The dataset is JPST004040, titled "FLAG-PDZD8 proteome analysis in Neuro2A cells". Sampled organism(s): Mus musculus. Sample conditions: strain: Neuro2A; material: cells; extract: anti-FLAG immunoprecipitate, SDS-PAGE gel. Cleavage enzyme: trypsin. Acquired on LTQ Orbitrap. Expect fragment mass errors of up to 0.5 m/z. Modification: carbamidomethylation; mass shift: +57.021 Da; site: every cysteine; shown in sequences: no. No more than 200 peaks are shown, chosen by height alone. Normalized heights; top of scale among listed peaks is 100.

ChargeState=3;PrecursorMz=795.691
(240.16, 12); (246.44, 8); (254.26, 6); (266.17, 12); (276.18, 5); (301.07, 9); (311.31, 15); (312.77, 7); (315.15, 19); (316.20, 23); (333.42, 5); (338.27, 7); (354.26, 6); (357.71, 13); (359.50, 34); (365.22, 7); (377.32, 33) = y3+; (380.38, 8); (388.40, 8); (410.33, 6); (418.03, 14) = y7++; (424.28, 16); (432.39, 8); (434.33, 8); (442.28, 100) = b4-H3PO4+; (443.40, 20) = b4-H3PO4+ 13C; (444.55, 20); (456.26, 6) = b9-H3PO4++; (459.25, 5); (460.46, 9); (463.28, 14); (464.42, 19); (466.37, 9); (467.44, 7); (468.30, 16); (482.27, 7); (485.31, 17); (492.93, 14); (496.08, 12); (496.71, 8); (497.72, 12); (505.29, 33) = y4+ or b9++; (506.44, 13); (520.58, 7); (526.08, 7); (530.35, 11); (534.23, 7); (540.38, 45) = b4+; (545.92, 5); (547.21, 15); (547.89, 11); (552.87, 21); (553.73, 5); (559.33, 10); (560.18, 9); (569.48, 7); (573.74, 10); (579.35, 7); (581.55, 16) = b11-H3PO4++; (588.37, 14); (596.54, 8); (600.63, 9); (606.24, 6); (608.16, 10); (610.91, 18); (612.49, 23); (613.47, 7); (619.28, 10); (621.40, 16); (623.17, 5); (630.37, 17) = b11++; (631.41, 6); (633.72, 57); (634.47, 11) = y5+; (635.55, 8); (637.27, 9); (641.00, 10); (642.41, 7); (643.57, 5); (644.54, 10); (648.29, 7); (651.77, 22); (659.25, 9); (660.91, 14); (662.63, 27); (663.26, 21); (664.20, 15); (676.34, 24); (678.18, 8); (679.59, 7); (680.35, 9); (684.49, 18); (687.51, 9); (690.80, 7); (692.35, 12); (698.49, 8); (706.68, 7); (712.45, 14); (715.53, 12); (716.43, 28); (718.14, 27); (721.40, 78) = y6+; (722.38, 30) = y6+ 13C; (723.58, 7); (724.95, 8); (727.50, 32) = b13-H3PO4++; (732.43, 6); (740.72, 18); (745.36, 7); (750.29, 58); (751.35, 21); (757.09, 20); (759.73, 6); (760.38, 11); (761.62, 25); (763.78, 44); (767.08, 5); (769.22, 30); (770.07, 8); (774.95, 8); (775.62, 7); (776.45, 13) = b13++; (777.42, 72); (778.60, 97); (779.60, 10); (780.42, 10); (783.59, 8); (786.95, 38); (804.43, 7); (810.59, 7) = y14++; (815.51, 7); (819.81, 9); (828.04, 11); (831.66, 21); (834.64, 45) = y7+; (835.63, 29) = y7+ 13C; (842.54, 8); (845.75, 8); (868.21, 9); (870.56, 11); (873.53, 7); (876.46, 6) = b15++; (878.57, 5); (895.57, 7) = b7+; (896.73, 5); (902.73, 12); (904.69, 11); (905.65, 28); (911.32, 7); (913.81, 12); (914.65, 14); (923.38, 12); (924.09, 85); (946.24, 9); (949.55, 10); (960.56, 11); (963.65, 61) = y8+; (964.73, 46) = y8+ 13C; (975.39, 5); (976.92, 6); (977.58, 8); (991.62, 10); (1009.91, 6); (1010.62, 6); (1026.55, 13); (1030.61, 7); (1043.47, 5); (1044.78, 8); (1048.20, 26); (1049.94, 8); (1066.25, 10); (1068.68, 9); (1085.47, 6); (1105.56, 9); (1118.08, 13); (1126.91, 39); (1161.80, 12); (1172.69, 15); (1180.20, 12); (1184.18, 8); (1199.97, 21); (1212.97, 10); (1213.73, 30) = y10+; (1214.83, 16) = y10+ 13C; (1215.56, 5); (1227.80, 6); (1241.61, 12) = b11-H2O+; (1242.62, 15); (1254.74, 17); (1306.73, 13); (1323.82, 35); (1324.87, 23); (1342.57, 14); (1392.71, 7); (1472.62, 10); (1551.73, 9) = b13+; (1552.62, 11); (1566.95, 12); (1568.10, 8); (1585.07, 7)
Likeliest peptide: TTRT(+79.97)PEEGGYSYEISEKTTR, fair; alternatively TT(+79.97)RTPEEGGYSYEISEKTTR, speculative; alternatively T(+79.97)TRTPEEGGYSYEISEKTTR, speculative
Protein: Microtubule-associated protein 1B (Map1b, P14873)
Position in protein: 1942-1961
Organism: Mus musculus